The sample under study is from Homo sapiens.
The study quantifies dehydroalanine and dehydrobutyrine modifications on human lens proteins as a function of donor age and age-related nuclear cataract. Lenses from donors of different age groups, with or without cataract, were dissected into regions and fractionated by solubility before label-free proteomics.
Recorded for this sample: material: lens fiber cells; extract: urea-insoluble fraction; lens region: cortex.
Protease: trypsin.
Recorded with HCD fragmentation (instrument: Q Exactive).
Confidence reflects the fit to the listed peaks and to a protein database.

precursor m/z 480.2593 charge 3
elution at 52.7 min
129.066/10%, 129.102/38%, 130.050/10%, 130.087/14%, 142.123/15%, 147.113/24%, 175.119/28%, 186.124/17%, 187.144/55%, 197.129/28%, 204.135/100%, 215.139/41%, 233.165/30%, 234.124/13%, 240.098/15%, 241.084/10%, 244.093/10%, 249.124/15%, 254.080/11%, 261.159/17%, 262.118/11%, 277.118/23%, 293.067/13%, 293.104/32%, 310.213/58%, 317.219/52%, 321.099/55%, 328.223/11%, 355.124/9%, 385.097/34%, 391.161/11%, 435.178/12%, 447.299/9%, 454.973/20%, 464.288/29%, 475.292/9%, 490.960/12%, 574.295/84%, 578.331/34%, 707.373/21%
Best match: LTIFEQENFLGK (prob. 99%)
Modifications: none; Chemical formula: C67H103N15O20; Precursor mass error: +3.9 ppm; Explained intensity: 64%; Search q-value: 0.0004; Protein: Beta-crystallin A4 (CRYBA4, P53673); Position in protein: 107-118; Species: Homo sapiens; Neutral mass: 1437.756 Da
Annotated peaks:
129.066/10% ?, 129.102/38% y1-H2O, 130.050/10% ?, 130.087/14% y1-NH3, 142.123/15% ?, 147.113/24% y1, 175.119/28% ?, 186.124/17% y2-H2O, 187.144/55% a2, 197.129/28% b2-H2O, 204.135/100% y2, 215.139/41% b2, 233.165/30% int(IF-CO), 234.124/13% int(NF-CO), 240.098/15% ?, 241.084/10% ?, 244.093/10% int(EN), 249.124/15% int(FE-CO), 254.080/11% ?, 261.159/17% int(IF), 262.118/11% int(NF), 277.118/23% int(FE), 293.067/13% ?, 293.104/32% ?, 310.213/58% b3-H2O, 317.219/52% y3, 321.099/55% ?, 328.223/11% b3, 355.124/9% ?, 385.097/34% ?, 391.161/11% int(ENF), 435.178/12% ?, 447.299/9% a4, 454.973/20% ?, 464.288/29% y4, 475.292/9% b4, 490.960/12% ?, 574.295/84% ?, 578.331/34% y5, 707.373/21% y6